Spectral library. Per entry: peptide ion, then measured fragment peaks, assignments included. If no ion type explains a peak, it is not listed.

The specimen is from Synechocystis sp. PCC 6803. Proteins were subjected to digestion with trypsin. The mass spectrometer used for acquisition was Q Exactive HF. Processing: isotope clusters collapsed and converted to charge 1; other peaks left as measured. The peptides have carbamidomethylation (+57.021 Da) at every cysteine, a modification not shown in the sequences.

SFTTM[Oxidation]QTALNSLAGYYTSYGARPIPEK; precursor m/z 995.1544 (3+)
2272.156(45) = y21
2171.112(30) = y20
2100.071(20) = y19
1672.825(36) = y15
1601.792(70) = y14
1381.708(41) = y12
1218.644(39) = y11
1200.611(17) = y22^2
1117.598(40) = y10
1030.568(26) = y9
867.504(52) = y8
739.444(12) = y6
583.344(15) = y5
566.228(13) = b5-18
419.192(34) = b4-18
386.203(10) = internal ALNS
377.148(20) = internal TM[Oxidation]Q
373.208(97) = y3
355.197(16) = y3-18
336.155(18) = b3
318.145(19) = b3-18
276.101(24) = internal M[Oxidation]Q
249.090(15) = internal TM[Oxidation]
235.107(60) = b2
207.113(100) = a2
147.113(19) = y1
136.076(59) = immonium Y
129.102(11) = y1-18
120.081(13) = immonium F
P(correct): 0.99

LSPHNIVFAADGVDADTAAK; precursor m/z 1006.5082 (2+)
1811.891(30) = y18
1577.776(37) = y16
1463.735(19) = y15
1350.652(98) = y14
1251.583(100) = y13
1104.515(31) = y12
1033.478(35) = y11
962.440(25) = y10
847.415(53) = y9
761.430(12) = b7
744.402(12) = b7-17
743.422(10) = b7-18
708.382(7) = internal PHNIVF
691.327(7) = y7
662.361(53) = b6
645.337(10) = b6-17
634.365(16) = a6
576.298(24) = y6
561.314(18) = internal PHNIV
549.278(39) = b5
532.252(7) = b5-17
531.266(8) = b5-18
521.282(11) = a5
462.246(26) = internal PHNI
435.235(19) = b4
390.234(23) = y4
349.161(27) = internal PHN
289.187(11) = y3
235.119(39) = internal PH
218.150(7) = y2
P(correct): 0.99

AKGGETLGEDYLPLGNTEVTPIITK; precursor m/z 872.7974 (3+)
1382.784(68) = y13
1234.591(87) = b12
1172.649(100) = y11
1121.508(50) = b11
1115.627(8) = y10
1001.587(17) = y9
958.448(15) = b10
900.538(33) = y8
771.495(54) = y7
672.428(38) = y6
643.374(8) = y12^2
571.381(62) = y5
443.223(11) = b5
382.207(11) = internal PLGN
361.244(18) = y3
268.165(19) = internal PLG
248.160(27) = y2
211.144(34) = internal LP
183.149(77) = internal LP-28
147.113(16) = y1
136.075(43) = immonium Y
129.102(25) = y1-18
102.055(9) = immonium E
P(correct): 0.99

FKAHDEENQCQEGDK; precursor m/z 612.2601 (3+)
1099.478(17) = b9
1090.412(6) = y9-17
1082.453(12) = b9-17
978.393(11) = y8
971.419(31) = b8
864.349(15) = y7
857.377(16) = b7
847.324(31) = y7-17
736.293(81) = y6
728.334(9) = b6
719.264(7) = y6-17
599.292(20) = b5
576.262(24) = y5
559.235(35) = y5-17
558.251(11) = y5-18
484.266(11) = b4
453.172(6) = internal AHDE
448.203(31) = y4
430.192(14) = y4-18
429.191(8) = b7^2
324.129(6) = internal AHD
319.161(41) = y3
289.096(6) = internal QC
276.170(11) = b2
262.139(13) = y2
253.093(9) = internal HD
209.103(18) = internal AH
147.113(32) = y1
133.043(10) = immonium C(cam)
130.086(18) = y1-17
129.102(100) = y1-18
120.081(87) = immonium F
110.072(10) = immonium H
102.055(11) = immonium E
101.071(17) = immonium Q
P(correct): 0.99

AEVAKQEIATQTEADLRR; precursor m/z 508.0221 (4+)
1530.785(62) = y13
1512.768(37) = y13-18
1402.728(21) = y12
1160.602(62) = y10
1089.563(43) = y9
756.388(27) = b7
637.347(12) = y11^2
610.333(8) = y16^3
553.632(12) = y14^3
494.761(16) = y8^2
444.304(17) = y3
300.155(9) = b3
222.656(25) = y3^2
201.087(92) = b2
175.119(32) = y1
173.092(100) = a2
102.055(30) = immonium E
P(correct): 0.99

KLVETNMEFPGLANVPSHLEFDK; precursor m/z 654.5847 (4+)
1523.784(37) = y14
1256.625(12) = y11
1185.589(10) = y10
1092.539(13) = b9
1071.544(8) = y9
972.477(84) = y8
945.470(45) = b8
875.425(4) = y7
816.427(17) = b7
685.386(14) = b6
651.334(4) = y5
564.277(5) = internal PSHLE
552.313(17) = internal PGLANV
538.251(7) = y4
453.245(10) = internal PGLAN
409.208(7) = y3
339.202(10) = internal PGLA
268.165(16) = internal PGL
262.139(5) = y2
186.087(11) = internal AN
155.081(18) = internal PG
147.113(7) = y1
130.086(5) = y1-17
129.102(13) = y1-18
120.081(100) = immonium F
110.072(4) = immonium H
104.053(14) = immonium M
102.055(17) = immonium E
P(correct): 0.99